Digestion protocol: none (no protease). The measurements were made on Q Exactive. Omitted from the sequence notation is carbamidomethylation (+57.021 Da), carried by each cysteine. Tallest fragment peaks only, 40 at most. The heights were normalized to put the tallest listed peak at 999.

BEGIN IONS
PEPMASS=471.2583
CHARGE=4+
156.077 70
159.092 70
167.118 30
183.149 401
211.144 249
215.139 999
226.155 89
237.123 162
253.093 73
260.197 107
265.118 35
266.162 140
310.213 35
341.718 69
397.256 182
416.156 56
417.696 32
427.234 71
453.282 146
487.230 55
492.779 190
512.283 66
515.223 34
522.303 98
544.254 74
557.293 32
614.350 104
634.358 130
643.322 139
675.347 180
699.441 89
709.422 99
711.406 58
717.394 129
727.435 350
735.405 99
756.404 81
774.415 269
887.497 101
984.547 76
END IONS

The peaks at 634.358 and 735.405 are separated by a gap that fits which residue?
That is a gap of 101.047, so it matches threonine (T) (residue mass 101.048).

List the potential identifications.
KQLTYTYPLVYDHKL (confident, 99%)

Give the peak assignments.
260.197 y2, 310.213 internal PLV, 397.256 y3, 416.156 internal YDH, 453.282 b4-H2O, 492.779 y8^2+, 512.283 y4, 515.223 internal VYDH, 544.254 internal YDHK, 634.358 b5, 675.347 y5, 717.394 b6-H2O, 735.405 b6, 756.404 y6-H2O, 774.415 y6, 887.497 y7, 984.547 y8

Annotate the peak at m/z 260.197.
The m/z 260.197 peak is y2, meaning the last 2 residues (KL), charge 1+.

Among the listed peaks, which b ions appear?
b5 and b6.

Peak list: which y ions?
y2, y3, y4, y5, y6, y7 and y8.

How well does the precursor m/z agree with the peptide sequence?
The error is +0.2 ppm, given a calculated m/z of 471.2582.